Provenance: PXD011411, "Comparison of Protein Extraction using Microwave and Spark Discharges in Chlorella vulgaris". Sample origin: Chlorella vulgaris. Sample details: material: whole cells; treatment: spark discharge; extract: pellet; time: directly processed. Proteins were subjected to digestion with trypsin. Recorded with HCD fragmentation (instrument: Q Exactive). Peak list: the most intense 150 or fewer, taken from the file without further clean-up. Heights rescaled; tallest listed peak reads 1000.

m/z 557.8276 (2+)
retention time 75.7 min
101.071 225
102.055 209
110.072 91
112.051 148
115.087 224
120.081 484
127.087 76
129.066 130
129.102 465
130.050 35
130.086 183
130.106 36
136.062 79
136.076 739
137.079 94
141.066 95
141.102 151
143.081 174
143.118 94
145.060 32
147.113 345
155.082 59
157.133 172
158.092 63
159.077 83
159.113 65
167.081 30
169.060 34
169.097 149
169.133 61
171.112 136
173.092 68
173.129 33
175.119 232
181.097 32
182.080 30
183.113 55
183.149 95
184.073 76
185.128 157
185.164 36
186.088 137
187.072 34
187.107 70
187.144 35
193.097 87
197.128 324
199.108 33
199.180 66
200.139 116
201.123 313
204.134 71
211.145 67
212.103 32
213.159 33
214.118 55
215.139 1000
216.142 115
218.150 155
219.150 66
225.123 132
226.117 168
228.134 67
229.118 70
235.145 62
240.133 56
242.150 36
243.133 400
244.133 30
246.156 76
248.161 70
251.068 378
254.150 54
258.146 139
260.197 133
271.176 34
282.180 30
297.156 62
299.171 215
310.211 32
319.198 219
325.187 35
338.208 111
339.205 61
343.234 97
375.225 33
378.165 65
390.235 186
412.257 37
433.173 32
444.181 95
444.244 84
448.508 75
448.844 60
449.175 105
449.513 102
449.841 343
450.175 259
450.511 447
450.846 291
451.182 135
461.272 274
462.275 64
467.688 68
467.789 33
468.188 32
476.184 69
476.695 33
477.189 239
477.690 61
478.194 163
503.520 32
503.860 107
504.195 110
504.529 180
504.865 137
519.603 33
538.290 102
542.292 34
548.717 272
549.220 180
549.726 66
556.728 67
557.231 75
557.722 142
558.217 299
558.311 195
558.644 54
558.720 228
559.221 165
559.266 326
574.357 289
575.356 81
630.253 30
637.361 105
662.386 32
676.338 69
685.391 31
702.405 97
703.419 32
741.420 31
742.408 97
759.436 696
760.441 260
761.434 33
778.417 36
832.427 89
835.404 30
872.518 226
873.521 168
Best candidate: ELLGQLAATAK
Est. probability: 0.99
Modified residues: none
Matched intensity: 34%
Bond coverage: 8 of 10
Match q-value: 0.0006
Protein match: Long-chain-fatty-acid--CoA ligase (D9Q98_005564, A0A9D4YVZ4)
Position in protein: 590-600
Matched peaks:
Imm-Q	101.071
a(1)	102.055
y(1)-H2O	129.102
y(1)-NH3	130.086
y(1)-H2O isotope	130.106
y(1)	147.113
y(2)-H2O	200.139
y(2)-NH3	201.123
a(2)	215.139
a(2) isotope	216.142
y(2)	218.150
b(2)-H2O	225.123
b(2)	243.133
internal-LGQ	299.171
y(3)	319.198
b(3)-H2O	338.208
y(4)	390.235
internal-LLGQ	412.257
y(5)-NH3	444.244
y(5)	461.272
y(5) isotope	462.275
y(6)	574.357
y(6) isotope	575.356
b(6)-NH3	637.361
y(7)-NH3	685.391
y(8)-H2O	741.420
y(8)-NH3	742.408
y(8)	759.436
y(8) isotope	760.441
y(9)	872.518
y(9) isotope	873.521